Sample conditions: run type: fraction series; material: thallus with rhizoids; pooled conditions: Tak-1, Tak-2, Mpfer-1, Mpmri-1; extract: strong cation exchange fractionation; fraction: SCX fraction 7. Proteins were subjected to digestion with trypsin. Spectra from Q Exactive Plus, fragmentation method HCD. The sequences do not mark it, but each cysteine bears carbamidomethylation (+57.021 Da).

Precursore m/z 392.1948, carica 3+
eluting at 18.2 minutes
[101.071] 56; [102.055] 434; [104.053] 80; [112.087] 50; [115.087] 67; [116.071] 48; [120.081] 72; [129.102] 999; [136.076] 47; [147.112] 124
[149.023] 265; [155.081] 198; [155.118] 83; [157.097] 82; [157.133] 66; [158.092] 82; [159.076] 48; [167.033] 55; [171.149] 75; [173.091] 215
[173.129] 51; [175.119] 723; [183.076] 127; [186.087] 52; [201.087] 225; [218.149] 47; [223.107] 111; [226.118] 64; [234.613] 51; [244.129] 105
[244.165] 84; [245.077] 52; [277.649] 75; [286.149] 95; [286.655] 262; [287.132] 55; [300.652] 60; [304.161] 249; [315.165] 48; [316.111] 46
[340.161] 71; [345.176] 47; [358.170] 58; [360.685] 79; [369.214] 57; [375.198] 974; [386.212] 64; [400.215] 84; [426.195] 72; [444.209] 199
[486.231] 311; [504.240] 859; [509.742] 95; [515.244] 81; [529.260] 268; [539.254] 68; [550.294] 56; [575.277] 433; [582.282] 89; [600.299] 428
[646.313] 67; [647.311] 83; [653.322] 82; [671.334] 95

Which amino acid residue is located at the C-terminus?
Arginine, i.e. R.

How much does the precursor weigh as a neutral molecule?
Evaluating 3 × (m/z − 1.00728) gives 1173.563 Da.

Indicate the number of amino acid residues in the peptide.
A total of 11 residues.

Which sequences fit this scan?
* GVKDEAAEAER (99%)

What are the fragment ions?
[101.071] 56 ?; [102.055] 434 Imm-E; [104.053] 80 ?; [112.087] 50 Imm-R-17; [115.087] 67 ?; [116.071] 48 ?; [120.081] 72 ?; [129.102] 999 a2; [136.076] 47 ?; [147.112] 124 ?
[149.023] 265 ?; [155.081] 198 ?; [155.118] 83 ?; [157.097] 82 b2; [157.133] 66 ?; [158.092] 82 y1-17; [159.076] 48 ?; [167.033] 55 ?; [171.149] 75 ?; [173.091] 215 int(EA-28)
[173.129] 51 ?; [175.119] 723 y1; [183.076] 127 int(EA-18); [186.087] 52 ?; [201.087] 225 int(EA); [218.149] 47 ?; [223.107] 111 ?; [226.118] 64 ?; [234.613] 51 ?; [244.129] 105 int(KD)
[244.165] 84 ?; [245.077] 52 int(DE); [277.649] 75 ?; [286.149] 95 y2-18; [286.655] 262 ?; [287.132] 55 y2-17; [300.652] 60 b6(2+); [304.161] 249 y2; [315.165] 48 ?; [316.111] 46 int(DEA)
[340.161] 71 y9(3+); [345.176] 47 ?; [358.170] 58 y3-17; [360.685] 79 ?; [369.214] 57 ?; [375.198] 974 y3; [386.212] 64 ?; [400.215] 84 b4; [426.195] 72 ?; [444.209] 199 int(KDEA)
[486.231] 311 y4-18; [504.240] 859 y4; [509.742] 95 y9(2+); [515.244] 81 ?; [529.260] 268 b5; [539.254] 68 ?; [550.294] 56 ?; [575.277] 433 y5; [582.282] 89 b6-18; [600.299] 428 b6
[646.313] 67 y6; [647.311] 83 ?; [653.322] 82 b7-18; [671.334] 95 b7